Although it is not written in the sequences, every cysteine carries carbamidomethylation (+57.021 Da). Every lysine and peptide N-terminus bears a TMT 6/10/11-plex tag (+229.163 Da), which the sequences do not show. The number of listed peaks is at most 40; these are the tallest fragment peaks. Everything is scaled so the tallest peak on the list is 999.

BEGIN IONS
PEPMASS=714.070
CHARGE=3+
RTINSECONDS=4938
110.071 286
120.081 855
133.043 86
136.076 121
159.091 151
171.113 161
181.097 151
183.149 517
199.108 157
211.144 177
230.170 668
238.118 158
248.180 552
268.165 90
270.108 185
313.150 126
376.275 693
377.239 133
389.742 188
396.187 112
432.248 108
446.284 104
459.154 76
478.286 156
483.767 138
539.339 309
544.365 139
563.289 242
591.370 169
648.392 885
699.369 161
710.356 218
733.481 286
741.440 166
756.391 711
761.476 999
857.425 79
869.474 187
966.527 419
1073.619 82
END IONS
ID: FTLGLPTGGTPLGCYK 0.99
PTMs: only the fixed ones
Chemical formula: C93[13C]8H160N20[15N]2O26S
Intensity explained: 75%
Backbone bonds with an ion: 12 of 15
Source protein: Glucosamine-6-phosphate isomerase (GNPDA1, A0A669DNE6)
Residues: 35-50
Taxon: Oreochromis niloticus
Peptide ends: one end was not made by the enzyme
Interpreted peaks: 761.476 b5, 648.392 b4, 120.081 imm. F, 756.391 y4, 376.275 y1, 230.170 tag ion, 183.149 int(LP-28), 966.527 y6, 539.339 y2, 733.481 a5, 869.474 y5, 211.144 int(LP), 591.370 b3, 699.369 y3, 171.113 int(LG), 199.108 int(PT), 478.286 b2, 181.097 int(PT-18), 483.767 y6^2, 377.239 b1, 313.150 int(PTGG), 136.076 imm. Y, 268.165 int(GLP), 133.043 imm. C(cam), 1073.619 b9

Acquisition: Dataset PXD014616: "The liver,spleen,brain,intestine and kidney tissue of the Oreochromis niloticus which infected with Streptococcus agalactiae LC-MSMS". The sample originates from Oreochromis niloticus niloticus. Sample conditions: fraction: 10. The peptides result from digestion with trypsin. Mass spectrometer Q Exactive, fragmentation HCD.